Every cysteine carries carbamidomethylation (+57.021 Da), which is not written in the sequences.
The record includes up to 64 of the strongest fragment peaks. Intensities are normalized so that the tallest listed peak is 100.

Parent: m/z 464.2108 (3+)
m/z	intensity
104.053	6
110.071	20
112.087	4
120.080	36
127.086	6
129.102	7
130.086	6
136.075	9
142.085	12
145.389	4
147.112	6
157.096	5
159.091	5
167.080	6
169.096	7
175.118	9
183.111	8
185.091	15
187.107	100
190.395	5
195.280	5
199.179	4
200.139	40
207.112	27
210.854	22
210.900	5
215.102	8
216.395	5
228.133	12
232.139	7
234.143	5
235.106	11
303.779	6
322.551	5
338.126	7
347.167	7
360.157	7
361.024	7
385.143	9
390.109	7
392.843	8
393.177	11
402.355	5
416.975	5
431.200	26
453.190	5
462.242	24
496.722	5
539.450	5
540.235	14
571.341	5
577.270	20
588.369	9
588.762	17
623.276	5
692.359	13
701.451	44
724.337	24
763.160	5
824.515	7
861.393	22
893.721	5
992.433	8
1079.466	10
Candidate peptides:
#1 DVPSMHFDWTR (0.99)
Elemental formula: C62H87N17O18S | Mass error: -2.2 ppm | Protein: Polyhomeotic-like protein 2 (LOC116299855, A0A6P8IEM9) | Position in protein: 193-203 | Neutral mass: 1389.611 Da | Cleavage: one end was not made by the enzyme
Explained peaks:
mz,ion
104.053,imm. M
110.071,imm. H
112.087,imm. R-NH3
120.080,imm. F
157.096,PS-CO internal
159.091,imm. W
167.080,PS-H2O internal
175.118,y1
185.091,PS internal
187.107,a2
215.102,b2
392.843,y9+++
393.177,y9+++ M+1
431.200,y6++
453.190,PSMH internal
462.242,y3
496.722,y7++
540.235,y8++
577.270,y4
588.762,y9++
724.337,y5
861.393,y6
992.433,y7
1079.466,y8

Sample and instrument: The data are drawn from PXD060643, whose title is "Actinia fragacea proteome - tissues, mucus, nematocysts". The biological source of the sample is Actinia fragacea. Protein cleavage by trypsin. Fragment spectra were generated by HCD and measured on Q Exactive HF.